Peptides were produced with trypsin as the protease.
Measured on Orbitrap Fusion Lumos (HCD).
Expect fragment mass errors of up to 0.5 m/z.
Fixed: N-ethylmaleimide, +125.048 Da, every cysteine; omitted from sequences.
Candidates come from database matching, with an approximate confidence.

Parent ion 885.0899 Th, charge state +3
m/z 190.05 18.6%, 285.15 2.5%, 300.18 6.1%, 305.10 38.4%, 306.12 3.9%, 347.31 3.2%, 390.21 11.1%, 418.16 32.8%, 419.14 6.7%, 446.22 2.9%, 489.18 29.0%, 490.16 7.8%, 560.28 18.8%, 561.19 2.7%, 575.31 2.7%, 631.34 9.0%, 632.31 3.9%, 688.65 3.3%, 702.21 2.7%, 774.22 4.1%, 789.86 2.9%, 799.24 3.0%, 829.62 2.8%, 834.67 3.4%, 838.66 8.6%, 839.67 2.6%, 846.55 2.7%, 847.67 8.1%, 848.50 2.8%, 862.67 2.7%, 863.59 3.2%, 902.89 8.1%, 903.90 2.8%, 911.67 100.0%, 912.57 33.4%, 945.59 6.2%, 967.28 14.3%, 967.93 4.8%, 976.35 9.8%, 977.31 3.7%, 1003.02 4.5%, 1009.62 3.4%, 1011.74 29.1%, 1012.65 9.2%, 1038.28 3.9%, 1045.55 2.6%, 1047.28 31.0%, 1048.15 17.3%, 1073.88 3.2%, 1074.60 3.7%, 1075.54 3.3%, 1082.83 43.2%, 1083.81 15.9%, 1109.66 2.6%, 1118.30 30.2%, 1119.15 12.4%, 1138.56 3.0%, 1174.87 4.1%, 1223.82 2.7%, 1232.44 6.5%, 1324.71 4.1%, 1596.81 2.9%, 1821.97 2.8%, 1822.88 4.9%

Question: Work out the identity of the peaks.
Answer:
y3 +AEK 347.31
y4 +V 446.22
y5 +E 575.31
y8 +VRD 945.59
y9 +E 1074.60
y11 +HL 1324.71
y14 +GSQ 1596.81
y14 2+ 799.24
y15 2+ +A 834.67
y17 +PG 1821.97
y17 2+ 911.67
y18 2+ +E 976.35
y19 2+ +A 1011.74
y20 2+ +A 1047.28
y21 2+ +A 1082.83
y22 2+ +A 1118.30
y23 2+ +L 1174.87
y24 2+ +D 1232.44
y17-H2O 2+ or y17-NH3 2+ 902.89
y18-H2O 2+ or y18-NH3 2+ 967.28

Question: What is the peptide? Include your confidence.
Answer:
- (+43.01)-M(+15.99)DLAAAAEPGAGSQHLEVRDEVAEK, 85%